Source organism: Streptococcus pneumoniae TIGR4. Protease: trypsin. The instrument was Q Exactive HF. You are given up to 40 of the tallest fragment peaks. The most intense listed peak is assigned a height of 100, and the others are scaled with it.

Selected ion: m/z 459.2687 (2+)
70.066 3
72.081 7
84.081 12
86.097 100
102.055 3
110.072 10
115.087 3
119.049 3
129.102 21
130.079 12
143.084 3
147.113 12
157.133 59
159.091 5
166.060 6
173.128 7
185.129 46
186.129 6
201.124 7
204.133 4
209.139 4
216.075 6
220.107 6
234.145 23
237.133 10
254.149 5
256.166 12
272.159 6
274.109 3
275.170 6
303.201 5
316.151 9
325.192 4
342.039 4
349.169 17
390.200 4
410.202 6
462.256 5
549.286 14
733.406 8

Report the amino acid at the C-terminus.
K, lysine.

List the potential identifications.
1) LAALSIDSK, 99%

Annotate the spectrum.
86.097: Imm-L/I, 157.133: a2, 185.129: b2, 234.145: y2, 129.102: y1-H2O, 349.169: y3, 549.286: y5, 147.113: y1, 256.166: b3, 84.081: Imm-K-NH3, 316.151: int SID, 733.406: y7, 201.124: int LS, 173.128: int LS-CO, 272.159: int ALS, 254.149: int ALS-H2O, 462.256: y4

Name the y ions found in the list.
y1, y2, y3, y4, y5 and y7.

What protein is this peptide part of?
Large ribosomal subunit protein uL4 (rplD, Q97SV4), residues 143 to 151.